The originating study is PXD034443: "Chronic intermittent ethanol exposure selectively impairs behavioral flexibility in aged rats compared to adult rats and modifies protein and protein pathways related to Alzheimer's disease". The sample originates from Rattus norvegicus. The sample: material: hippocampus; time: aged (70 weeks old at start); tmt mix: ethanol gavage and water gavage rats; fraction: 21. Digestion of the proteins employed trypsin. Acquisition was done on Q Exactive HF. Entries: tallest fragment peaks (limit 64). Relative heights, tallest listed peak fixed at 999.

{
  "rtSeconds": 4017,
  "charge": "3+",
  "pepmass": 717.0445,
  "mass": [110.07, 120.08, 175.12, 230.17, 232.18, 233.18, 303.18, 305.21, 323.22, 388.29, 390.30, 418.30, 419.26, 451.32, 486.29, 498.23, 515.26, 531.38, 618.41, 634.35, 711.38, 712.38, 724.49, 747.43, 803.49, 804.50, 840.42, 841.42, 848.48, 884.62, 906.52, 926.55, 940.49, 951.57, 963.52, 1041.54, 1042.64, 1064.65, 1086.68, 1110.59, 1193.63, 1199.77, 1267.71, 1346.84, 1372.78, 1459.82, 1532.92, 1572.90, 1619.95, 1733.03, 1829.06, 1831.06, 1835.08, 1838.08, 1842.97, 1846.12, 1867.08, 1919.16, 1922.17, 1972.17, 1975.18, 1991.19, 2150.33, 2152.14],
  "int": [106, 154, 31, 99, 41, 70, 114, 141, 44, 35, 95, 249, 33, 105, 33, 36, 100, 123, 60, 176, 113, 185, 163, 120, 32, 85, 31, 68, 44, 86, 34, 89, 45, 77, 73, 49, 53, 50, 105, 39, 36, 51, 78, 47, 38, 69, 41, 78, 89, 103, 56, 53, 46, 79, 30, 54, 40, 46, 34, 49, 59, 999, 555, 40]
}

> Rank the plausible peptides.
#1 (+304.21)-NSQLTGGFTVEPVPDGAR (firm)

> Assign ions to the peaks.
immonium F	120.08
y1	175.12
y3	303.18
intact tag	305.21
b1	419.26
y5-NH3	498.23
y5	515.26
b3	634.35
y7	711.38
b4	747.43
y8	840.42
b5	848.48

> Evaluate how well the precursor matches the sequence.
Theory gives m/z 717.0451; the error is then -0.9 ppm.

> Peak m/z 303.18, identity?
The ion y3 accounts for m/z 303.18: the last 3 residues (GAR), charge 1+.

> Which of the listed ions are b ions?
b1, b3, b4 and b5.